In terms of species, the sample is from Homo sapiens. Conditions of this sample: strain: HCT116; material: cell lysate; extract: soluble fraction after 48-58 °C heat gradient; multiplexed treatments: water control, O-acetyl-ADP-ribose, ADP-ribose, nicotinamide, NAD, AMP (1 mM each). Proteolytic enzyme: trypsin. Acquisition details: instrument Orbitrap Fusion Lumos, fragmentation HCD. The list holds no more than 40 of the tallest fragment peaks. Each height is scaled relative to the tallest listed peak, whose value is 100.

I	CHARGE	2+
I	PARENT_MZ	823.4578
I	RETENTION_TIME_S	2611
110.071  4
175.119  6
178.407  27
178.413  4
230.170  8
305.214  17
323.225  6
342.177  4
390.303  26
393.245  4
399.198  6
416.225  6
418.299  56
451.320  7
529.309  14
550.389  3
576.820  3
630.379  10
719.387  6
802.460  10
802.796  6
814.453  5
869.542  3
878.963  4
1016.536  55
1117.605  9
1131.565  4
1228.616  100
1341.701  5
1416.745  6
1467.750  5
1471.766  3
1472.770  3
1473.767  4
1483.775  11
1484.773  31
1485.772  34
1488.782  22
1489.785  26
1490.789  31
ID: (tmtpro)-LPDGSTIEIGPSR [0.99]
Modifications: a TMTpro tag on the N-terminus | Elemental formula: C65[13C]7H121N17[15N]2O24 | Monoisotopic mass: 1644.9007 Da | Share of listed intensity explained: 53% | Bonds covered: 6 of 12 | Source protein: Alpha-centractin (ACTR1A, P61163) | Organism: Homo sapiens | Precursor neutral mass: 1644.901 Da | Order not shown by the fragments: G4-E8, G10-S12
Marked peaks:
175.119: y1
305.214: cleaved tag
342.177: y3-17
390.303: a1
399.198: y4-17
416.225: y4
418.299: b1
529.309: y5
630.379: b3
814.453: precursor-18(2+)
1016.536: y10
1117.605: b8
1131.565: y11
1228.616: y12